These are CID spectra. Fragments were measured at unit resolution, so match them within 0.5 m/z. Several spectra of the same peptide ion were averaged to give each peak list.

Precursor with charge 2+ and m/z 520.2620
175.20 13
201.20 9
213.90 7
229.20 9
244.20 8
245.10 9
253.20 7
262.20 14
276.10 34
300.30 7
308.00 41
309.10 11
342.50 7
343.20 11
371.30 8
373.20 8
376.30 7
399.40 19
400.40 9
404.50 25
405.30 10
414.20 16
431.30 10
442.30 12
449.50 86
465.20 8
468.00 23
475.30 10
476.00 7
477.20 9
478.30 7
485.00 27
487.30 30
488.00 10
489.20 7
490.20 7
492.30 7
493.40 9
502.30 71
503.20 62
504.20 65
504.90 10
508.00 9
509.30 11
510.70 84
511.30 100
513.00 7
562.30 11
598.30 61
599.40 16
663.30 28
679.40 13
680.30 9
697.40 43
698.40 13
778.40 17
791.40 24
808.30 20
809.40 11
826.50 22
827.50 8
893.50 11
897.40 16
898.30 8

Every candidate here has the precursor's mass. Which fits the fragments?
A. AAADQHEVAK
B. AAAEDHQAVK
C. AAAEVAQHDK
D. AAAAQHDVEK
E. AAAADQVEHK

AAAEVAQHDK (C). The number of matched b and y ions is 7 for A, 9 for B, 15 for C, 9 for D and 8 for E.

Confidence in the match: confident
Peak annotations: 244.20 is y2-H2O, 245.10 is y2-NH3, 262.20 is y2, 343.20 is b4, 442.30 is b5, 449.50 is y8++, 485.00 is y9++, 509.30 is y4-H2O, 511.30 is precursor-H2O++, 598.30 is y5, 599.40 is y5 M+1, 679.40 is y6-H2O, 697.40 is y6, 698.40 is y6 M+1, 778.40 is b8, 826.50 is y7, 827.50 is y7 M+1, 893.50 is b9, 897.40 is y8, 898.30 is y8 M+1